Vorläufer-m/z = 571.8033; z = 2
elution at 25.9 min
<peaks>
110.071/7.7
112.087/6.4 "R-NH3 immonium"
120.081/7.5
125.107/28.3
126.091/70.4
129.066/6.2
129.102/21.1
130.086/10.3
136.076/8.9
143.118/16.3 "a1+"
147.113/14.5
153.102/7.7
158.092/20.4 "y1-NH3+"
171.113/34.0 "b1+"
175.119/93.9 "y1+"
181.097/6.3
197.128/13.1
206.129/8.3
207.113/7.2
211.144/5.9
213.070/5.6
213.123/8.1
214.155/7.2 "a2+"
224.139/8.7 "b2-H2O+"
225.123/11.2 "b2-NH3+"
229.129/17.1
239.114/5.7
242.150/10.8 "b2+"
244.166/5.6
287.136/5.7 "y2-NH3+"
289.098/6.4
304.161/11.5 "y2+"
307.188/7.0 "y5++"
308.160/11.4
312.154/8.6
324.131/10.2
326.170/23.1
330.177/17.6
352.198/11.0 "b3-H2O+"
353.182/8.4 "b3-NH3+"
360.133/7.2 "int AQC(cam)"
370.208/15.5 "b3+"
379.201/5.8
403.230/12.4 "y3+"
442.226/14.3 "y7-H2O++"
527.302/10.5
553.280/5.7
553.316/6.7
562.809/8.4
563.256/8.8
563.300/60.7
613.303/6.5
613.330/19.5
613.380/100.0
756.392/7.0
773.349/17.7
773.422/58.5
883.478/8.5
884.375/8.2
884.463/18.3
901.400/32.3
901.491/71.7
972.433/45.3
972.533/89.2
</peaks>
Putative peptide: (ac)-KAQC(cam)PIVER
Match probability: 99%
Other possibilities: none in contention
Modifications: acetylation on the N-terminus and carbamidomethylation on C4 | Chemical formula: C48H83N15O15S | Calculated monoisotopic mass: 1141.5914 Da | Backbone bonds with an ion: 7 of 8 | Source protein: Small ribosomal subunit protein uS7 (RPS5, P46782) | Position in protein: 63-71 | Taxon: Homo sapiens | Measured neutral mass: 1141.592 Da

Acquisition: The biological material was derived from Homo sapiens. Sample conditions: clinical group: histologically normal; time: adult; material: adrenal gland; extract: SDS-PAGE gel protein fractionation; method: gel fractionation, LTQ Orbitrap Elite; fraction: 20. The proteins underwent trypsin digestion. Method used for fragmentation: HCD.